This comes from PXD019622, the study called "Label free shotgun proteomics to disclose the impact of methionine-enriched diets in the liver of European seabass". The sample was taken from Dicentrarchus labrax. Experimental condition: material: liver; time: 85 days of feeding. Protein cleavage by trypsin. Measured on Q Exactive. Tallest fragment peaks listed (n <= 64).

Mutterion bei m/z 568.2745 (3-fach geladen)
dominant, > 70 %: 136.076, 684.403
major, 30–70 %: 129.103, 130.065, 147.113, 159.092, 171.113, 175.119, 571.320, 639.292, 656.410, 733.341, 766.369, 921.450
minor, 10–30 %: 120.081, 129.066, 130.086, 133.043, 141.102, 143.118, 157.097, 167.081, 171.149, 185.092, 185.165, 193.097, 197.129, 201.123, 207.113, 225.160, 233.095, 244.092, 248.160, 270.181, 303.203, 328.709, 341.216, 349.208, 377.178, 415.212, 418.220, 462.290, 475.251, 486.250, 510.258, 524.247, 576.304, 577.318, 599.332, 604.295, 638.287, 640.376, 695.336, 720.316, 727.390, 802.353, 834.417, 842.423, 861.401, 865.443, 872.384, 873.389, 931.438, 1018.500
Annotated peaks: 120.081: imm F | 129.103: y1-H2O | 130.086: y1-NH3 | 147.113: y1 | 159.092: imm W | 415.212: y3 | 418.220: b3 | 486.250: y4 | 576.304: a4 | 599.332: y5 | 604.295: b4 | 727.390: y6 | 733.341: b5 | 842.423: y7 | 861.401: b6
Putative IDs: {"RFNWEQDQIAHMK": "very high, 99%"}
Monoisotopic mass: 1701.8046 Da
Precursor error: -1.7 ppm
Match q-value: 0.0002
Stretches of unproven order: R1-N3, H11-M12